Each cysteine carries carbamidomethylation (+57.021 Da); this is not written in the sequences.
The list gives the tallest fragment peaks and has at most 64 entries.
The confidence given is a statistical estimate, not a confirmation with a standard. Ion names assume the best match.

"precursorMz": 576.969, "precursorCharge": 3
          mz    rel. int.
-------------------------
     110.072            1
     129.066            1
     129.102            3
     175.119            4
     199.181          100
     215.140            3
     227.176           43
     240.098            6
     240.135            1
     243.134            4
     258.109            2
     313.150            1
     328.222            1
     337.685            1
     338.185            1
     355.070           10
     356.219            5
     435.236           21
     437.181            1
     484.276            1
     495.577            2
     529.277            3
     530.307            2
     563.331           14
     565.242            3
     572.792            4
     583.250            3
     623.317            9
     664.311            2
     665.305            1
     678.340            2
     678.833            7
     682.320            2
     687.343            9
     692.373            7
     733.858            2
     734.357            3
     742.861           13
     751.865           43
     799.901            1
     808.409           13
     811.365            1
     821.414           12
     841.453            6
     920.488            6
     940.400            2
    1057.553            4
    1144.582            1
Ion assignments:
- 175.119: y1 +R
- 338.185: y2 +Y
- 435.236: y3 +P
- 563.331: y4 +K
- 692.373: y5 +E
- 821.414: y6 +E
- 920.488: y7 +V
- 1057.553: y8 +H
- 529.277: y8^2+
- 1144.582: y9 +S
- 572.792: y9^2+
- 623.317: y10^2+ +T
- 687.343: y11^2+ +Q
- 751.865: y12^2+ +E
- 808.409: y13^2+ +L
- 227.176: b2 +LL
- 356.219: b3 +E
- 484.276: b4 +Q
- 337.685: y5-H2O^2+
- 678.340: y11-H2O^2+
- 678.833: y11-NH3^2+
- 742.861: y12-H2O^2+
- 799.901: y13-NH3^2+
- 199.181: a2
- 328.222: a3
- 215.140: int LE-CO
- 240.098: int EQ-H2O
- 243.134: int LE
- 258.109: int EQ
- 110.072: immonium H
Potential peptides:
1. LLEQTSHVEEKPYR, 0.99
Modified residues: none
Calculated monoisotopic mass: 1727.8842 Da
Explained intensity: 87%
Protein's organism: Homo sapiens
Measured neutral mass: 1727.885 Da
Order taken from the database: none

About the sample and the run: The origin of the sample is Homo sapiens. Fragmentation used: HCD.